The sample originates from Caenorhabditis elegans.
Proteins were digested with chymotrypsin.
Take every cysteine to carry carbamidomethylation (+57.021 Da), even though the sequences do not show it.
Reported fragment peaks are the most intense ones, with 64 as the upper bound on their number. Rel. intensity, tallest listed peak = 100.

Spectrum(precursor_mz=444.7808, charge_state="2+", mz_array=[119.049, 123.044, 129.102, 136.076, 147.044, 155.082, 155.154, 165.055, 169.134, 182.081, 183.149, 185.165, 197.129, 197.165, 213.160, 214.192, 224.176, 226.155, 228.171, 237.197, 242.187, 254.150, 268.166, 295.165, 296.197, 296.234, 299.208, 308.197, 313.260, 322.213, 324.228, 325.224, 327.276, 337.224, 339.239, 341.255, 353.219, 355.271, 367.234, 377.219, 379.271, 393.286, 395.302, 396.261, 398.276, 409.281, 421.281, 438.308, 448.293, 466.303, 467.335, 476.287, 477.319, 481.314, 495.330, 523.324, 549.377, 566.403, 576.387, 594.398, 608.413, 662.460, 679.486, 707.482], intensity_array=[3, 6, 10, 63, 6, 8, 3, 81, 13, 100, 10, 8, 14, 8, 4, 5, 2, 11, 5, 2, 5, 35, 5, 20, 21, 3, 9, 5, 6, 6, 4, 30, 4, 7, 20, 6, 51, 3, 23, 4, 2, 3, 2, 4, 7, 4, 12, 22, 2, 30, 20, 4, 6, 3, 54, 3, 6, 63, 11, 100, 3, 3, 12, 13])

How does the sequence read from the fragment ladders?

With m/z 444.7808 and charge 2+, the precursor has a neutral mass of 887.547 Da.

b ions, from the N-terminus, starting at a proton (1.007):
b2 242.187: +241.180 = a mass that would fit K + L/I
b3 299.208: +57.021 = G
b4 396.261: +97.053 = P
b5 495.330: +99.069 = V
b6 594.398: +99.068 = V
b7 707.482: +113.084 = L/I
The last b ion falls 163.06 short of MH+ minus water, which corresponds to Y

What the steps support is (241.180 Da)GPVVLY; they leave the rest open. Each L may be isoleucine.

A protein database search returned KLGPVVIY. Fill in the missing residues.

KL weighs 241.179, for the gap of 241.180.
Total: 887.548 Da calculated, 887.547 Da from the precursor.

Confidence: 0.99
Identified fragments: 182.08 -> y1 | 295.17 -> y2 | 242.19 -> b2 | 299.21 -> b3 | 396.26 -> b4 | 495.33 -> b5 | 594.40 -> b6 | 707.48 -> b7 | 224.18 -> b2-H2O | 477.32 -> b5-H2O | 576.39 -> b6-H2O | 214.19 -> a2 | 467.34 -> a5 | 566.40 -> a6 | 679.49 -> a7 | 254.15 -> GPV internal | 268.17 -> LGP internal | 296.20 -> PVV internal | 353.22 -> GPVV internal | 367.23 -> LGPV internal | 409.28 -> PVVI internal | 136.08 -> immonium Y